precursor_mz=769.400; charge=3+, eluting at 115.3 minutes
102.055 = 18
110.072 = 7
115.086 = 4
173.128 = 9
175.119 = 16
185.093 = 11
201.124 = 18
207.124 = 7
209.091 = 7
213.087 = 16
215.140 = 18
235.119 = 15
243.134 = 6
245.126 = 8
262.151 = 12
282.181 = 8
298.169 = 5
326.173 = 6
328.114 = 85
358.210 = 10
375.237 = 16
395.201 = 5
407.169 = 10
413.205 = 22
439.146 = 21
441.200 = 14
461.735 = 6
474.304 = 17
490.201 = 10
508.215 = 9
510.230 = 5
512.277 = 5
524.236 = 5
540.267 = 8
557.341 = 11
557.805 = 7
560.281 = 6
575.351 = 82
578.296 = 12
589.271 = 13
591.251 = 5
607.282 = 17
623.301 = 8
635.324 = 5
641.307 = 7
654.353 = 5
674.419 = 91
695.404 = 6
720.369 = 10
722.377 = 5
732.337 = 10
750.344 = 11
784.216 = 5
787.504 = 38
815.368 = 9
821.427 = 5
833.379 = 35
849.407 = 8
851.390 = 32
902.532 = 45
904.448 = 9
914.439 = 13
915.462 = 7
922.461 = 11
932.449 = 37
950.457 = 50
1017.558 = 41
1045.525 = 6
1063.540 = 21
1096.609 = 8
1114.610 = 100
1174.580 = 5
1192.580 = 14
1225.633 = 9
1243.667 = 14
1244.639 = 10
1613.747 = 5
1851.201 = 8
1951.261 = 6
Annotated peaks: 175.119: y1 | 262.151: y2 | 375.237: y3 | 474.304: y4 | 575.351: y5 | 674.419: y6 | 787.504: y7 | 902.532: y8 | 1017.558: y9 | 1114.610: y10 | 557.805: y10^2 | 1243.667: y11 | 243.134: b2 | 578.296: b5 | 750.344: b7 | 851.390: b8 | 950.457: b9 | 1063.540: b10 | 1192.580: b11 | 245.126: y2-NH3 | 358.210: y3-NH3 | 557.341: y5-H2O | 1096.609: y10-H2O | 1225.633: y11-H2O | 326.173: b3-H2O | 560.281: b5-H2O | 732.337: b7-H2O | 833.379: b8-H2O | 932.449: b9-H2O | 1045.525: b10-H2O | 1174.580: b11-H2O | 102.055: a1 | 215.140: a2 | 922.461: a9 | 173.128: int TV-CO | 185.093: int PD-CO | 201.124: int TV | 207.124: int PH-CO | 213.087: int PD | 235.119: int PH | 328.114: int PDD | 407.169: int PHGD | 441.200: int PDDI | 508.215: int PHGDT | 540.267: int PDDIV | 607.282: int PHGDTV | 110.072: Imm-H
Proposed peptide: ELTPHGDTVIEPDDIVTVLSR
Confidence in the match: very high
Mods: none | Elemental formula: C100H164N26O36 | Calculated mass: 2305.1802 Da | Intensity explained: 81% | Bonds covered: 16 of 20 | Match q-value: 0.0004 | Observed mass: 2305.178 Da

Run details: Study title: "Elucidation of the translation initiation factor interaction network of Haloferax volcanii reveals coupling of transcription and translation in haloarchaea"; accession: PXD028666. The sample under study is from Haloferax volcanii. Recorded for this sample: material: cytoplasmic extract, nickel affinity eluate; extract: His6-tag co-affinity isolation, tryptic digest. Protein cleavage by trypsin. Peptides were fragmented with HCD and the spectra were recorded on LTQ Orbitrap Velos.